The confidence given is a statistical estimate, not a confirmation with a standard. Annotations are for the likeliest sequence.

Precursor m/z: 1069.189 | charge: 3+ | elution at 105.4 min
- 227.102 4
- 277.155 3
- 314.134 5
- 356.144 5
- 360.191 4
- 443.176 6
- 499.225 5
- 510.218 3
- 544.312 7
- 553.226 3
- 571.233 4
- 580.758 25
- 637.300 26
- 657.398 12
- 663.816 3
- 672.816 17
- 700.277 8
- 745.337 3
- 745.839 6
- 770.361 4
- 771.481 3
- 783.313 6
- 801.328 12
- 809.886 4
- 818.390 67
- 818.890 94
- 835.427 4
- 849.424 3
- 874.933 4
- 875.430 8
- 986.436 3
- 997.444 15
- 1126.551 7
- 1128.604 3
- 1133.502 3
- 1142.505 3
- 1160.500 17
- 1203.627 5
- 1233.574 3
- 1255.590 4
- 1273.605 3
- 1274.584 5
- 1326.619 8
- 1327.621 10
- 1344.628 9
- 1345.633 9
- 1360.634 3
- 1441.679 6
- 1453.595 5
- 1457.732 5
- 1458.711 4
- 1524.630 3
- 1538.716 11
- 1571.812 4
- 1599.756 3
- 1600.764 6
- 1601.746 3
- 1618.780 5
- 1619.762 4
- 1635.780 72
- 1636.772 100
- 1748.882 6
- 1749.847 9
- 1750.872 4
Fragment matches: 835.43 y7, 1126.55 y10 +GPH, 1255.59 y11 +E, 1326.62 y12 +A, 663.82 y12++, 1441.68 y13 +D, 1538.72 y14 +P, 1635.78 y15 +P, 818.39 y15++, 1748.88 y16 +L, 874.93 y16++, 314.13 b3 +SPE, 443.18 b4 +E, 571.23 b6 +GA, 700.28 b7 +E, 801.33 b8 +T, 997.44 b10 +PV, 1160.50 b11 +Y, 1273.61 b12 +L, 1344.63 b13 +A, 1457.73 b14 +L, 1618.78 y15-NH3, 809.89 y15-NH3++, 553.23 b6-H2O, 783.31 b8-H2O, 1142.51 b11-H2O, 227.10 internal PE, 277.16 internal YL, 356.14 internal PEE, 360.19 internal PVY, 510.22 internal PPDAE, 544.31 internal PVYLA, 657.40 internal PVYLAL, 818.89 y15++ 13C, 875.43 y16++ 13C, 1327.62 y12 13C, 1345.63 b13 13C, 1636.77 y15 13C
Assignment: SPEEGAETPVYLALLPPDAEGPHGQFVQEK
Certainty: 0.65
Could also be: PSEEGAETPVYLALLPPDAEGPHGQFVQEK 0.35
Neutral mass: 3204.545 Da

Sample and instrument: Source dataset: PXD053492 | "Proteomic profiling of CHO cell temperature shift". Sample source (organism): Cricetulus griseus. Sample conditions: strain: CHO-K1 (monoclonal antibody producing); material: cells; medium: SFM-II; treatment: temperature shift to 31 °C. Peptides were generated by digestion with trypsin. Mass spectrometer Orbitrap Eclipse, fragmentation HCD.